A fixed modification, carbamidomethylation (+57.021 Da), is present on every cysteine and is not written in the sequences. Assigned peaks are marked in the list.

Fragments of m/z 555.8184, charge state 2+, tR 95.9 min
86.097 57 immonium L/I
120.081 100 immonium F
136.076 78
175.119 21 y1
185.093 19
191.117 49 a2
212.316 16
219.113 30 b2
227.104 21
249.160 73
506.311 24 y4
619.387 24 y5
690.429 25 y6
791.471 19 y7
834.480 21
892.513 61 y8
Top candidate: FATTALALFR
Certainty: 0.99
Modifications: none; Elemental formula: C53H83N13O13; Error: -1.0 ppm; Intensity explained: 64%; Bond coverage: 6 of 9; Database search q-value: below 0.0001; Order not fixed by the main ion series: F1-A2, A7-F9

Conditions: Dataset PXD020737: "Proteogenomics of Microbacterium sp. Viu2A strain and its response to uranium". The sample analysed here came from Microbacterium sp. The sample: strain: Viu2A. Peptides were generated by digestion with trypsin. Spectrometer: Q Exactive HF.